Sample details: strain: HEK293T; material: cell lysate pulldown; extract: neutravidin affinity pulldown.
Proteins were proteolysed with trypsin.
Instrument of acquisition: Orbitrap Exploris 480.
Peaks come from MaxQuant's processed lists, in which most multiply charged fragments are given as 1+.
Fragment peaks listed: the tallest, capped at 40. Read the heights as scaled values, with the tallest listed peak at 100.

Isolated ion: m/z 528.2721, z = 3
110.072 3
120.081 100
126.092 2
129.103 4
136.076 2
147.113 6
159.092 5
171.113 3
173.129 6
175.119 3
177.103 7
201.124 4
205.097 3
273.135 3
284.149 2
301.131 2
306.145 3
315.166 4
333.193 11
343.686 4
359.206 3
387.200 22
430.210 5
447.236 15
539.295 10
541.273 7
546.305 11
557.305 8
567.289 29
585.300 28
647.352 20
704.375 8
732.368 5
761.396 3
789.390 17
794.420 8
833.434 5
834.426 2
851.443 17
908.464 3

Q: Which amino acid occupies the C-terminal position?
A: Residue: lysine (K).

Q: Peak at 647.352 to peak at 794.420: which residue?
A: Taking the difference yields 147.068, in agreement with phenylalanine (F), residue mass 147.068.

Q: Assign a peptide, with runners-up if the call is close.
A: RTQ(deam)PTFGFTVNWK
Estimated confidence: confident, 98%

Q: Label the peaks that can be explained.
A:
147.113	y1 +K
333.193	y2 +W
447.236	y3 +N
546.305	y4 +V
647.352	y5 +T
794.420	y6 +F
851.443	y7 +G
387.200	b3 +RTQ(deam)
585.300	b5 +PT
732.368	b6 +F
789.390	b7 +G
129.103	y1-H2O
430.210	y3-NH3
833.434	y7-H2O
541.273	y9-H2O^2+
567.289	b5-H2O
284.149	b5-H2O^2+
359.206	a3
557.305	a5
704.375	a6
761.396	a7
173.129	int TV-CO
177.103	int FG-CO
201.124	int TV
205.097	int FG
273.135	int NW-CO
301.131	int NW
306.145	int TFG
315.166	int TVN
120.081	immonium F
159.092	immonium W

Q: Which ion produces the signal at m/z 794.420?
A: You are looking at y6 at m/z 794.420, which corresponds to the last 6 residues (FTVNWK), charge 1+.

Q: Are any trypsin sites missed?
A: 1 missed, following R1.

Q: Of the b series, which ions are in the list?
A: b3, b5, b6 and b7.